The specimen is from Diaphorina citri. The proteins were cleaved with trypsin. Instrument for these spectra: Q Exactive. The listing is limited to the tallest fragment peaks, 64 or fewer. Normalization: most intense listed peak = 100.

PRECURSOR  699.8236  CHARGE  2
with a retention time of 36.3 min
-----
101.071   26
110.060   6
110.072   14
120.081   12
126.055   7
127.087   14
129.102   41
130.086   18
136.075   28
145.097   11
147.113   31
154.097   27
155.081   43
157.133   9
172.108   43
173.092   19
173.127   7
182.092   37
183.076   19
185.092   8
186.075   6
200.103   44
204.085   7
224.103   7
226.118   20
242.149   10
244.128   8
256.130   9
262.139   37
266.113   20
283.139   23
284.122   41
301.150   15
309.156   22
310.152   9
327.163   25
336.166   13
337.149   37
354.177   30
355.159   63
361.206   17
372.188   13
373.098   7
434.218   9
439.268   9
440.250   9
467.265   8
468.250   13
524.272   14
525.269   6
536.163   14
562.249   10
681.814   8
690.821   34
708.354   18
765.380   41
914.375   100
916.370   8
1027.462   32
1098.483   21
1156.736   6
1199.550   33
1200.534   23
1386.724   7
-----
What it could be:
#1 QATAIC(mmts)GPSYVDK	firm, 99%
Modifications: methylthio (MMTS) blocking on C6 | Monoisotopic mass: 1397.6319 Da | Taxon: Diaphorina citri
Labelled peaks: a1 101.071 | internal GP-28 127.087 | y1-18 129.102 | y1-17 130.086 | imm(Y) 136.075 | internal AT-28 145.097 | y1 147.113 | internal GP 155.081 | a2 172.108 | internal AT 173.092 | b2-18 182.092 | b2-17 183.076 | internal PS 185.092 | b2 200.103 | y2-18 244.128 | y2 262.139 | b3-18 283.139 | b3-17 284.122 | b3 301.150 | b4-18 354.177 | b4-17 355.159 | y3 361.206 | b4 372.188 | b5-18 467.265 | b5-17 468.250 | y4 524.272 | internal PSYVD 562.249 | parent-18(2+) 690.821 | y6 708.354 | y7 765.380 | y8 914.375 | y9 1027.462 | y10 1098.483 | y11 1199.550